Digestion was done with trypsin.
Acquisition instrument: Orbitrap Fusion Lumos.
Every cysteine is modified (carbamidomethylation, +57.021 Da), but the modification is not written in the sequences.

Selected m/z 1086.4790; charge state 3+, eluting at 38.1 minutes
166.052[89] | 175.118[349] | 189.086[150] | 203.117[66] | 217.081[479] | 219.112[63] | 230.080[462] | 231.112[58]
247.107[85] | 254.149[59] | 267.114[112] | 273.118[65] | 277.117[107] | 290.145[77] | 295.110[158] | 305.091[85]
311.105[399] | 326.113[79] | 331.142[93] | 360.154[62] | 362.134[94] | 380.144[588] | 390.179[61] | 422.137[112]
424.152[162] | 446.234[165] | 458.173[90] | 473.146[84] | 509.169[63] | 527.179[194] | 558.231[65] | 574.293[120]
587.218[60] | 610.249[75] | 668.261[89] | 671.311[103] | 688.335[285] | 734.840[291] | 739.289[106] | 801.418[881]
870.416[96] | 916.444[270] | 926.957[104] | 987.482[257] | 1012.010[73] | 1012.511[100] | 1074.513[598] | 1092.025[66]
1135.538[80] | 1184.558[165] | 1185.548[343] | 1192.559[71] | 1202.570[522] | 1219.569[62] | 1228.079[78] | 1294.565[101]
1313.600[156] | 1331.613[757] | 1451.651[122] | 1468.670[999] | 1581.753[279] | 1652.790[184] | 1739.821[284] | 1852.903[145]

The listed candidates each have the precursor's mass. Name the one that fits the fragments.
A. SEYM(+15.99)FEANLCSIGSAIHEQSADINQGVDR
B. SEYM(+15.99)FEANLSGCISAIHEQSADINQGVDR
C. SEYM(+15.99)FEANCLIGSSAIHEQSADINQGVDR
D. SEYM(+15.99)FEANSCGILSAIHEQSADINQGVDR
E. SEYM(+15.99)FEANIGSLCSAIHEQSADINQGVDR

Option D, SEYM(+15.99)FEANSCGILSAIHEQSADINQGVDR.

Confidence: high
Fragment annotation: y1 175.12, y2 290.15, y4 446.23, y5 574.29, y6 688.34, y7 801.42, y8 916.44, y9 987.48, y10 1074.51, y11 1202.57, y12 1331.61, y13 1468.67, y13^2+ 734.84, y14 1581.75, y15 1652.79, y16 1739.82, y16^2+ 870.42, y17 1852.90, y17^2+ 926.96, y19^2+ 1012.01, y20^2+ 1092.03, y21^2+ 1135.54, y22^2+ 1192.56, y23^2+ 1228.08, b2 217.08, b3 380.14, b4 527.18, y2-NH3 273.12, y6-NH3 671.31, y11-H2O 1184.56, y11-NH3 1185.55, y12-H2O 1313.60, y13-NH3 1451.65, y23-NH3^2+ 1219.57, b3-H2O 362.13, b4-H2O 509.17, b5-CH4SO 610.25, b6-CH4SO 739.29, a2 189.09, internal M(+15.99)F-CO 267.11, internal FE 277.12, internal M(+15.99)F 295.11, internal SCG 305.09, internal YM(+15.99) 311.11, internal CGI 331.14, internal M(+15.99)FE 424.15, internal YM(+15.99)F 458.17, internal EYM(+15.99)F 587.22, y19^2+ isotope 1012.51